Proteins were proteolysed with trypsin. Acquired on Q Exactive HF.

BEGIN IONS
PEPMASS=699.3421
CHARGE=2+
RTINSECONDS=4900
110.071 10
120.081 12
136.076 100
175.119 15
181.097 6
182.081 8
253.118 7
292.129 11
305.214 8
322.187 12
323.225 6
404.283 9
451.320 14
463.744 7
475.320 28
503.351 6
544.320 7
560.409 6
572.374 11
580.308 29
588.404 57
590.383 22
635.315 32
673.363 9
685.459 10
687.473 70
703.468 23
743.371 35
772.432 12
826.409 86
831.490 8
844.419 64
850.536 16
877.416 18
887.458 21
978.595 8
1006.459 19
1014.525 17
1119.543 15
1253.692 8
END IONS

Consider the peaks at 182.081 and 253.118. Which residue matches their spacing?
The match is alanine (A): gap 71.037, residue mass 71.037.

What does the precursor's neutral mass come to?
By the relation M = (m/z − 1.00728) × 2, M is 1396.670 Da.

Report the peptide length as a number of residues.
Its length is 10 residues.

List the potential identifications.
(tmtpro)-SGMYTVAMAY - confident, 99%

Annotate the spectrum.
ion	m/z
y1	182.081
y2	253.118
b3	580.308
b4	743.371
b5	844.419
b7	1014.525
b5-H2O	826.409
Imm-Y	136.076
whole tag	305.214

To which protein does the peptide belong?
26S proteasome non-ATPase regulatory subunit 1 (Psmd1, O88761), residues 581 to 590.

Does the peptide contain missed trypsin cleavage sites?
No missed sites.